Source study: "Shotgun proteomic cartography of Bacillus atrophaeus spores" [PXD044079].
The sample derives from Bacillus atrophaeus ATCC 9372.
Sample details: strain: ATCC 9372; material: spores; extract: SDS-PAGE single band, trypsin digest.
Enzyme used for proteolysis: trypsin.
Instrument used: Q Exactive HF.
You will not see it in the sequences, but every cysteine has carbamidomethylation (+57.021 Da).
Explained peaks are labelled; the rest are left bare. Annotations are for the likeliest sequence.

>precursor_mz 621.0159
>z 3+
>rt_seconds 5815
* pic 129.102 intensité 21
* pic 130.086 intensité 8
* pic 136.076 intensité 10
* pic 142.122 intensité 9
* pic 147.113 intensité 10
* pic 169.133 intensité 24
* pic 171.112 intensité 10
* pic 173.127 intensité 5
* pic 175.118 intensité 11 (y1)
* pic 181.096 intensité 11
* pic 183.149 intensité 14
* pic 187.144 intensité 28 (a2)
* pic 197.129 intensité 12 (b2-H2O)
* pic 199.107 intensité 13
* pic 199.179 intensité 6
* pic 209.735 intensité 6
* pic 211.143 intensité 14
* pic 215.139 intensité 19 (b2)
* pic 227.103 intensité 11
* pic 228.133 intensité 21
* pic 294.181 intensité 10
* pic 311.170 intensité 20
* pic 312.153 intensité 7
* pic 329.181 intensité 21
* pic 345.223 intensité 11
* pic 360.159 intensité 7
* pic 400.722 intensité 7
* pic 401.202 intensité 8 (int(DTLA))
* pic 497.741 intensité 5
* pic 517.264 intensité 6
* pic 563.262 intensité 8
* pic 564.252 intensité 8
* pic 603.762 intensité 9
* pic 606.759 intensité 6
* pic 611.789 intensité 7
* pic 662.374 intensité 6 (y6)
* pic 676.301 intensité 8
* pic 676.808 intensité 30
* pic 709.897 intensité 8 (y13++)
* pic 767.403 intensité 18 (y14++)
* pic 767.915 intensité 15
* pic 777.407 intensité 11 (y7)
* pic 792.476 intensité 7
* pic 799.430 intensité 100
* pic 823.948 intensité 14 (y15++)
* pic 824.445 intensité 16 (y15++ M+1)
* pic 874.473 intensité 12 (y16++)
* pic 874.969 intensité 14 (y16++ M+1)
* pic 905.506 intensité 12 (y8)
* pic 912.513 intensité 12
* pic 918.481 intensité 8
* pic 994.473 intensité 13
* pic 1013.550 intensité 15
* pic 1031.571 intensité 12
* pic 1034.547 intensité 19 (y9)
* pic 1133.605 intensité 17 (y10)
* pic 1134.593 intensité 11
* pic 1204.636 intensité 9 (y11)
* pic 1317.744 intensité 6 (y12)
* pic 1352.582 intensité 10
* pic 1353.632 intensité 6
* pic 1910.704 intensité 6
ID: ITIDTLAVEKDSISLSR (confident)
Mods: none
Precursor error: +2.9 ppm
Explained intensity: 29%
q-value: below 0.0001
From protein: Xaa-Pro dipeptidase (BATR1942_04690, A0ABM5LVU1)
Location: 95-111
Measured neutral mass: 1860.026 Da
Order not shown by the fragments: S12-S16